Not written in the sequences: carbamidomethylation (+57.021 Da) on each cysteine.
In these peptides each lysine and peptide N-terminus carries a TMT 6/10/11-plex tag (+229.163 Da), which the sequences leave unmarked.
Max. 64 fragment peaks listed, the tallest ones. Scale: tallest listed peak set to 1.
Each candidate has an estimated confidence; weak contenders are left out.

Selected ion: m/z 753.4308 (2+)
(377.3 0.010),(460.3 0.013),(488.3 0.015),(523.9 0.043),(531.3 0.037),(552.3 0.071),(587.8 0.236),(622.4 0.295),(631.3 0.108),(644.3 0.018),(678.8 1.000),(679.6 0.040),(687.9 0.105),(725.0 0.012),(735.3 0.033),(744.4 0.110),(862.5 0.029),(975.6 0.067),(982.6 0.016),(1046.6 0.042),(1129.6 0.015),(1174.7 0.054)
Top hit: FM(ox)PAGLIAGASLL
Probability correct: 90%
Alternative assignments: nothing close
Chemical formula: C67[13C]4H117N14[15N]O18S
Monoisotopic mass: 1504.8526 Da
Error: -3.7 ppm
Intensity explained: 17%
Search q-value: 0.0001
From protein: Transmembrane protein 14C (Tmem14c, Q924P2)
Taxon: Rattus norvegicus
Peak assignments:
(377.3 0.010) (b1),(460.3 0.013) (y5),(488.3 0.015) (unknown),(523.9 0.043) (unknown),(531.3 0.037) (y6),(552.3 0.071) (unknown),(587.8 0.236) (unknown),(622.4 0.295) (unknown),(631.3 0.108) (unknown),(644.3 0.018) (unknown),(678.8 1.000) (unknown),(679.6 0.040) (unknown),(687.9 0.105) (unknown),(725.0 0.012) (unknown),(735.3 0.033) (unknown),(744.4 0.110) (precursor-H2O++),(862.5 0.029) (b6),(975.6 0.067) (b7),(982.6 0.016) (y11),(1046.6 0.042) (b8),(1129.6 0.015) (y12),(1174.7 0.054) (b10)

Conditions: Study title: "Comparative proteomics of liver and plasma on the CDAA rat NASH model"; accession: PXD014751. The analysed material came from Rattus norvegicus. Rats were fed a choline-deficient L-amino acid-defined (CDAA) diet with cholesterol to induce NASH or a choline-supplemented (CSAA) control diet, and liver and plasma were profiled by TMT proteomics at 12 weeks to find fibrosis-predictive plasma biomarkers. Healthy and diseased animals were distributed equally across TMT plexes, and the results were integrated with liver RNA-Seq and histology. Recorded for this sample: strain: Han Wistar (RjHan:WI); time: 12 weeks on diet; diet: CDAA and CSAA animals mixed in one TMT plex. The protein sample was treated with trypsin for digestion. The peptide ions were fragmented by CID; the mass spectrometer was Orbitrap Fusion Lumos. The fragment scans are low resolution (about ±0.5 m/z).